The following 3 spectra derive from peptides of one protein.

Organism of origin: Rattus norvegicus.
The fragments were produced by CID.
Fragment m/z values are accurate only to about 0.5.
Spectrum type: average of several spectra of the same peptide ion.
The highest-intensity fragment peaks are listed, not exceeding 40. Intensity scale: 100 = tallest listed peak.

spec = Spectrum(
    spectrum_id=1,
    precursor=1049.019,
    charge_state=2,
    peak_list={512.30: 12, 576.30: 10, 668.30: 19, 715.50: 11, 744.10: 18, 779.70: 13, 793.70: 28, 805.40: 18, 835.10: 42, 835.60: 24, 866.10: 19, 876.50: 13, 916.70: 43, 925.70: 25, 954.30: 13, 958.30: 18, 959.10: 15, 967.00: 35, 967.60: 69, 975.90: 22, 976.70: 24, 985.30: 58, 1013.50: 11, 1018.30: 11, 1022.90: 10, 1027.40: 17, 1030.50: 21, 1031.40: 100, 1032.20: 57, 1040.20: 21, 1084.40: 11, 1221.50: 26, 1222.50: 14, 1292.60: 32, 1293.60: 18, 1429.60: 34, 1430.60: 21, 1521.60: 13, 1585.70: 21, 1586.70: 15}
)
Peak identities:
1429.60 → b12
1292.60 → b11
1221.50 → b10
975.90 → b17++
1585.70 → b14
1430.60 → b12 isotope
1040.20 → precursor-H2O++
668.30 → y6
1293.60 → b11 isotope
805.40 → y7
1586.70 → b14 isotope
1222.50 → b10 isotope
1521.60 → y13
876.50 → y8
512.30 → y4
715.50 → b12++
1084.40 → b9
1013.50 → y9
576.30 → b5
Hits: {"NFASRPYTFHAHGVTYTK": "99%"}

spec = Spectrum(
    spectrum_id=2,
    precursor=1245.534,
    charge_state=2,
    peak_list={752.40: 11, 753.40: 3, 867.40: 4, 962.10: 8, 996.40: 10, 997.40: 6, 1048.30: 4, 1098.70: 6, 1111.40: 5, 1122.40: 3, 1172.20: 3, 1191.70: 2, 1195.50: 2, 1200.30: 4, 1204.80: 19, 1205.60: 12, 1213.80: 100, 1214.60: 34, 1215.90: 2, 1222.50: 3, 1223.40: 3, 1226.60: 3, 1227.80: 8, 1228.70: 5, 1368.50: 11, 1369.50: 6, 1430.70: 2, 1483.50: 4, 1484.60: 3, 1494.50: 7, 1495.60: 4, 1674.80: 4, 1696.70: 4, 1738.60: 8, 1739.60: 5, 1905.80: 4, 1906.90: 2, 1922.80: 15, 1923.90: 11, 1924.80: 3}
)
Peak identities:
1922.80 → y16
1923.90 → y16 isotope
1368.50 → y11
752.40 → y6
996.40 → y8
1738.60 → b15
962.10 → y16++
1494.50 → b13
1369.50 → y11 isotope
1739.60 → b15 isotope
1111.40 → y9
1483.50 → y12
1905.80 → y16-NH3
1696.70 → y14
867.40 → y7
1495.60 → b13 isotope
1484.60 → y12 isotope
753.40 → y6 isotope
1122.40 → b10
1906.90 → y16-NH3 isotope
Hits: {"M(+15.99)FTTAPENVDKEDEDFQESNK": "99%"}

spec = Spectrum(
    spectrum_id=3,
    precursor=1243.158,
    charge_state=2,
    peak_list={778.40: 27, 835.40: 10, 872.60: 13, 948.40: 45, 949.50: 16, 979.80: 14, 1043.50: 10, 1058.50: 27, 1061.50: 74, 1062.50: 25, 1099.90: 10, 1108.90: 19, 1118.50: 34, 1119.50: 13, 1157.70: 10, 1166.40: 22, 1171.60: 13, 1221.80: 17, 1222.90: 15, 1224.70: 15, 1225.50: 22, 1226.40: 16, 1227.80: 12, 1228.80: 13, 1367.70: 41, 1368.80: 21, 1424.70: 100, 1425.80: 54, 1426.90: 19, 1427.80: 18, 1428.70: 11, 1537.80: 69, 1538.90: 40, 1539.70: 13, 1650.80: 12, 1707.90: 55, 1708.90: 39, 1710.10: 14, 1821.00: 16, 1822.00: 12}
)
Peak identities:
1424.70 → y13
1061.50 → b10
1537.80 → y14
1707.90 → y16
1425.80 → y13 isotope
948.40 → b9
1367.70 → y12
1538.90 → y14 isotope
1708.90 → y16 isotope
1118.50 → b11
1058.50 → y9
778.40 → b7
1062.50 → b10 isotope
1166.40 → y21++
1368.80 → y12 isotope
1821.00 → y17
949.50 → b9 isotope
979.80 → y18++
1119.50 → b11 isotope
1171.60 → y10
872.60 → y8
1822.00 → y17 isotope
1650.80 → y15
1043.50 → b10-H2O
835.40 → b8
Hits: {"GPDEEHLGILGPVIWAEVGDIIR": "99%"}

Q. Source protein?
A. Ceruloplasmin (Cp, P13635).

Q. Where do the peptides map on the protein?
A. NFASRPYTFHAHGVTYTK (111-128), GPDEEHLGILGPVIWAEVGDIIR (439-461), MFTTAPENVDKEDEDFQESNK (593-613).

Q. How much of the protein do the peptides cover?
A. Residues covered: 62; residues in the protein: 1059; coverage: 6%.